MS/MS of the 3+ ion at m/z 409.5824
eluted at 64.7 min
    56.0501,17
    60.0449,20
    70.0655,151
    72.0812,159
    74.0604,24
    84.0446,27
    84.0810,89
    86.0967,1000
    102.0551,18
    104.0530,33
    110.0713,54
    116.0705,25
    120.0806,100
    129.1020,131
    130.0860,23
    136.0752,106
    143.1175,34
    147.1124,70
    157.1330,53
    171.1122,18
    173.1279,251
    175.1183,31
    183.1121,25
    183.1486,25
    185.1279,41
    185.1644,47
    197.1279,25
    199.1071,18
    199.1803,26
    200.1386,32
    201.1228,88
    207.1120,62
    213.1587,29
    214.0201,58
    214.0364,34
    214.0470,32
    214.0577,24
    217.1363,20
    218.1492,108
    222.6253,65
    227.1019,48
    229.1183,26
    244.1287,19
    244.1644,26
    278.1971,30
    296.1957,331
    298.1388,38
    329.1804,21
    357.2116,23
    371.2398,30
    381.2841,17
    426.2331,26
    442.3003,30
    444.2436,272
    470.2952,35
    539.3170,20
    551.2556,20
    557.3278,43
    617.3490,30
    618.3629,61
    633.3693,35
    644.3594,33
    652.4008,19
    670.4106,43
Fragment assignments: y1 +K (147.11); y1^2 (74.06); y2 +A (218.15); y4 +PE (444.24); y4^2 (222.63); y5 +L (557.33); y6 +S (644.36); b2 +LD (229.12); b3 +K (357.21); b4 +L (470.30); b6 +IS (670.41); y1-18 (129.10); y1-17 (130.09); y2-18 (200.14); y3-18 (329.18); y4-18 (426.23); y5-18 (539.32); b6-18 (652.40); a2 (201.12); a4 (442.30); internal PE-28 (199.11); internal PE (227.10); internal DK (244.13); internal PEA (298.14); S immonium (60.04); P immonium (70.07); E-18 immonium (84.04); K-17 immonium (84.08); L/I immonium (86.10); E immonium (102.06)
First choice: LDKLISLPEAK [high]
Theoretical neutral mass: 1225.7282 Da
Organism: Cryptococcus neoformans
Precursor neutral mass: 1225.725 Da
Cleavage: one end was not made by the enzyme

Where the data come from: The sample was obtained from Cryptococcus neoformans VNI. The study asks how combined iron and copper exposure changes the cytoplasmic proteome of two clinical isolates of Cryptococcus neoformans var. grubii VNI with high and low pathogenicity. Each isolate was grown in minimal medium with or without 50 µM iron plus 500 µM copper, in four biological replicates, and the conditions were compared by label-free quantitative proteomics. Experimental condition: strain: clinical isolate 2807 (VNI); material: cytoplasmic protein extract of yeast cells; medium: minimal medium. The digesting enzyme was trypsin. Analysis was carried out on Q Exactive HF.